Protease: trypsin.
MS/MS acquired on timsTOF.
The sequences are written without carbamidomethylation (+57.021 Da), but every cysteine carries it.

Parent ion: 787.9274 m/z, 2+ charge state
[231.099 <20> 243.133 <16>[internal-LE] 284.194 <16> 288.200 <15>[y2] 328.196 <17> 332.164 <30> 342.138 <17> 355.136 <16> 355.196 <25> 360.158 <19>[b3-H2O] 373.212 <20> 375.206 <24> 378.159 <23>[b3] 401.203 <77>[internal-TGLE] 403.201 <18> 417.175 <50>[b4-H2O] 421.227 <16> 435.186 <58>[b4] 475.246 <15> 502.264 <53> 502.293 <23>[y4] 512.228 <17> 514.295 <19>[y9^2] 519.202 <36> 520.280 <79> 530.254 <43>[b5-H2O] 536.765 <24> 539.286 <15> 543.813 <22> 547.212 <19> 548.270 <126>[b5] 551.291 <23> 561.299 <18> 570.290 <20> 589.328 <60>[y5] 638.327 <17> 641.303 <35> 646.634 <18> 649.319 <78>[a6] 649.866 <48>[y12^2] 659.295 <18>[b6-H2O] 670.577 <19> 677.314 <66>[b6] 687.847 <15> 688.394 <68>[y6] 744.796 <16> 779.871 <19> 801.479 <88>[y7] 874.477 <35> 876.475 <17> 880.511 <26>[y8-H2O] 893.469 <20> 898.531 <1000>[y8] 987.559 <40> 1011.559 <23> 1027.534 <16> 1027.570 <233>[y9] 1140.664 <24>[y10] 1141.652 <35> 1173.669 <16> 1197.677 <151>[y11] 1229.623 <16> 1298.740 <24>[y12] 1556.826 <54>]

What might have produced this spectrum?
EFTGLEPIVSDVIR
Match confidence: 0.90

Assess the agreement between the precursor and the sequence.
By calculation the m/z is 787.9249, which means an error of +3.2 ppm.